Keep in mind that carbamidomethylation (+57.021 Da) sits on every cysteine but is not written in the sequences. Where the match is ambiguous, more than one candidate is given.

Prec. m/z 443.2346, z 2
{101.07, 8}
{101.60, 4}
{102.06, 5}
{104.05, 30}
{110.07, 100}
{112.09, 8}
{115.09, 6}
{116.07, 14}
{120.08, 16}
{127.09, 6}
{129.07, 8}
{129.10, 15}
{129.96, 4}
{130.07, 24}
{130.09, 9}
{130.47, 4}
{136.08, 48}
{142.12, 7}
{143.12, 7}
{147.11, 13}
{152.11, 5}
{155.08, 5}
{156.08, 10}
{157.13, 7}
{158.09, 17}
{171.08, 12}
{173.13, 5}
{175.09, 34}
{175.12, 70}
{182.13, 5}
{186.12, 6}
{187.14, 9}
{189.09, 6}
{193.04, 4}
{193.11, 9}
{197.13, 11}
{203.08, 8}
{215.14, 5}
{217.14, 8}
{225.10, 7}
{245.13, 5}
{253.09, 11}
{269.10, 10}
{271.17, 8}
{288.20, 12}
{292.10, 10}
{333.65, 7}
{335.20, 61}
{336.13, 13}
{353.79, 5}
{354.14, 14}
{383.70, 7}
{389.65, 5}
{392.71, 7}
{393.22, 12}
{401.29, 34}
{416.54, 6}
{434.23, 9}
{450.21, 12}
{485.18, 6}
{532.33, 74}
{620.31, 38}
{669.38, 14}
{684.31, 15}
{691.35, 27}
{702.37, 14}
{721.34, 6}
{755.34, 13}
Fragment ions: {"imm(M)": 104.05, "imm(H)": 110.07, "imm(R-17)": 112.09, "y1-17": 158.09, "y1": 175.12, "a2": 189.09, "internal-MI-28": 217.14, "internal-DH-28": 225.10, "internal-MI": 245.13, "internal-DH": 253.09, "internal-HM": 269.10, "y2-17": 271.17, "y2": 288.20, "y5(2+)": 335.20, "b3-18": 336.13, "b3": 354.14, "y6-18(2+)": 383.70, "y6(2+)": 392.71, "y3": 401.29, "precursor-18(2+)": 434.23, "b4": 485.18, "y4": 532.33, "y5": 669.38}
Putative peptide: TDHMIIR
Reliability: almost certain
Backbone bonds with an ion: 6 of 6 | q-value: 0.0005 | Order not fixed by the main ion series: none

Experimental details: Proteins were cut into peptides with trypsin. Note that the data were acquired on Q Exactive with HCD fragmentation.